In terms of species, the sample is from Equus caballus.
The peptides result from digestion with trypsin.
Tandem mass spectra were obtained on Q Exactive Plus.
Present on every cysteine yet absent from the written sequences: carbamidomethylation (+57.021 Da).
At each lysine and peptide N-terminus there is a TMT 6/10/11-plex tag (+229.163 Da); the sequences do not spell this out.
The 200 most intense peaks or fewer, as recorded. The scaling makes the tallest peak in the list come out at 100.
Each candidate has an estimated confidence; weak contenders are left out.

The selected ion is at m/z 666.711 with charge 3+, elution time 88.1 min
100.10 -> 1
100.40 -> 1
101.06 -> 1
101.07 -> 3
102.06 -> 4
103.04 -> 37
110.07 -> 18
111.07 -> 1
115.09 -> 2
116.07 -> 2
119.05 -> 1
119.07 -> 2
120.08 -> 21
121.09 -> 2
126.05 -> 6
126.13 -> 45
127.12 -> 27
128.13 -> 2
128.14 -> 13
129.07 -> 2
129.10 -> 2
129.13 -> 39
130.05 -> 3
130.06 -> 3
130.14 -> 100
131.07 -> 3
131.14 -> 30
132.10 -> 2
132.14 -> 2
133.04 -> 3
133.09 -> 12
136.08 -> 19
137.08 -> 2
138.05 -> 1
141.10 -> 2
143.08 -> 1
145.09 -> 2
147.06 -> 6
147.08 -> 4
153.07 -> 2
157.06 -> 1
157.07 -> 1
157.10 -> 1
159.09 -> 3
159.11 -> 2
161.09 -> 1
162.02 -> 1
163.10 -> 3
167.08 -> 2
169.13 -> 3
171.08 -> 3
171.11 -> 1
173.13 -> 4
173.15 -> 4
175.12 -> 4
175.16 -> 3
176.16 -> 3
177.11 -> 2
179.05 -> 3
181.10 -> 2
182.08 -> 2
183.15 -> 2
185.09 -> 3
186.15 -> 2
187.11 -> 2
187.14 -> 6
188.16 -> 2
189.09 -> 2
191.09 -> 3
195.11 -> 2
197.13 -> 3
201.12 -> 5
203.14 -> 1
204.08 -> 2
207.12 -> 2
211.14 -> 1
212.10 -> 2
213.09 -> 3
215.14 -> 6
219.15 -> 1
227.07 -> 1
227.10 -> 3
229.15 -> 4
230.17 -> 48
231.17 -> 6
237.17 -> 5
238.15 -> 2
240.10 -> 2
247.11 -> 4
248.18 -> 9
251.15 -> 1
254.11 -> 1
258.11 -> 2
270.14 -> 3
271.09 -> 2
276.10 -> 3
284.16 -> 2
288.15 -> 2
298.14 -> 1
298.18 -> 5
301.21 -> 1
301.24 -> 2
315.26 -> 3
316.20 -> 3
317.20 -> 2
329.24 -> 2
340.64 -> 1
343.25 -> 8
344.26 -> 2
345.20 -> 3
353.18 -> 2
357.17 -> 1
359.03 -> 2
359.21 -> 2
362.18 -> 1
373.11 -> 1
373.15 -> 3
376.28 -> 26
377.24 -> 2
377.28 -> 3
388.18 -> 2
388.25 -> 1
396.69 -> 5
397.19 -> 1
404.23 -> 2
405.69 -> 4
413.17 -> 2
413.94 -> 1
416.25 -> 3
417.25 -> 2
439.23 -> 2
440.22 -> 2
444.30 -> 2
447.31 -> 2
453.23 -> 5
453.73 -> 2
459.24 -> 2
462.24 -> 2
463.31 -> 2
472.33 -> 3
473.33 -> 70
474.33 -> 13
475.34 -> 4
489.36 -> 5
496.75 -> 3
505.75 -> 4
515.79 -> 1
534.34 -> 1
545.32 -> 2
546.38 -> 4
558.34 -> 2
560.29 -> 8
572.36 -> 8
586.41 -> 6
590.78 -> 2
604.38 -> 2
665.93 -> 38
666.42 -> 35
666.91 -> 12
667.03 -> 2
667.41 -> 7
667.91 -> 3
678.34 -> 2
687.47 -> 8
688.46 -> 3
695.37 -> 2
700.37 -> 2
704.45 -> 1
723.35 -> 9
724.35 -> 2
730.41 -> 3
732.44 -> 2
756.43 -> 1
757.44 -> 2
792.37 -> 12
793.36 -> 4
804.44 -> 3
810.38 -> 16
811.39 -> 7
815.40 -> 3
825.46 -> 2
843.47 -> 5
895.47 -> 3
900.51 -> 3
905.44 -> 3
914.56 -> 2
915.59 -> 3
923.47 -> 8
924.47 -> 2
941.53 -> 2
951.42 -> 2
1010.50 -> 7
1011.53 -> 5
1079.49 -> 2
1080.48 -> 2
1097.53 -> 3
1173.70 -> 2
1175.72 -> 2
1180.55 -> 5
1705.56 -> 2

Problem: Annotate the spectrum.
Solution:
  376.28 y1 +K
  473.33 y2 +P
  237.17 y2++
  586.41 y3 +L
  687.47 y4 +T
  345.20 b1 +D
  459.24 b2 +N
  560.29 b3 +T
  723.35 b4 +Y
  810.38 b5 +S
  923.47 b6 +L
  1010.50 b7 +S
  1097.53 b8 +S
  792.37 b5-H2O
  793.36 b5-NH3
  1180.55 b9-H2O
  895.47 a6
  270.14 internal SLS-H2O
  288.15 internal SLS
  136.08 imm. Y
  230.17 tag ion
  126.13 reporter ion
  127.12 reporter ion
  128.13 reporter ion
  128.14 reporter ion
  129.13 reporter ion
  130.14 reporter ion
  131.14 reporter ion
  132.14 reporter ion M+1
  137.08 imm. Y M+1
  231.17 tag ion M+1
  377.28 y1 M+1
  474.33 y2 M+1
  724.35 b4 M+1
  811.39 b5 M+1
  924.47 b6 M+1

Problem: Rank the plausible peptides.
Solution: DNTYSLSSTLTLPK [confident]

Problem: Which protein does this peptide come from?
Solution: Ig-like domain-containing protein (A0A3Q2LJM7), residues 100 to 113 (other genes whose proteins hold it: 3).